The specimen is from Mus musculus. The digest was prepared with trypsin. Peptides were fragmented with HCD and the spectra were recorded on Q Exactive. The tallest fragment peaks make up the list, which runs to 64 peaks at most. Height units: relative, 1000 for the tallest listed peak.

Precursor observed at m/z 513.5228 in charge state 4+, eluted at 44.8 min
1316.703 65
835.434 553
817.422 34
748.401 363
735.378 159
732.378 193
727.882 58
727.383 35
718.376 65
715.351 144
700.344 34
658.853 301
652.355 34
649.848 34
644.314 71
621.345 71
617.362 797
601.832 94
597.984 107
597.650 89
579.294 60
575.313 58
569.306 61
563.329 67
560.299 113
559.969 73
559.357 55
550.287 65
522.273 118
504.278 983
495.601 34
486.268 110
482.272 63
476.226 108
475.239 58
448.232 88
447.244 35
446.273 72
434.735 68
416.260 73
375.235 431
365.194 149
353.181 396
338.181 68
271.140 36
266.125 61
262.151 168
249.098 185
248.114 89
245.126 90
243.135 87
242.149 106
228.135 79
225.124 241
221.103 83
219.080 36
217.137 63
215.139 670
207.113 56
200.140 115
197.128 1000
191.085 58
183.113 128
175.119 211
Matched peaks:
175.119 y(1)
262.151 y(2)
375.235 y(3)
504.278 y(4)
617.362 y(5)
748.401 y(6)
835.434 y(7)
1316.703 y(11)
658.853 y(11)²⁺
727.383 y(12)²⁺
243.135 b(2)
735.378 b(6)
245.126 y(2)-NH3
486.268 y(4)-H2O
817.422 y(7)-H2O
649.848 y(11)-H2O²⁺
718.376 y(12)-H2O²⁺
225.124 b(2)-H2O
353.181 b(3)-H2O
215.139 a(2)
191.085 int(SM-CO)
200.140 int(QV-CO)
219.080 int(SM)
228.135 int(QV)
242.149 int(IQ)
266.125 int(QH)
365.194 int(VQH)
482.272 int(PAAK[GG])
569.306 int(PAAK[GG]S)
700.344 int(PAAK[GG]SM)
727.882 y(12)²⁺ M+1
Interpretation: EIQVQHPAAK[GG]SMIEISR
Reliability: 0.99
Calculated mass: 2050.0630 Da
Matched intensity: 64%
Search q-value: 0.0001
Protein match: T-complex protein 1 subunit gamma (Cct3, P80318)
Organism: Mus musculus
Neutral mass: 2050.062 Da
Order taken from the database: E1-I2, Q3-Q5, P7-K10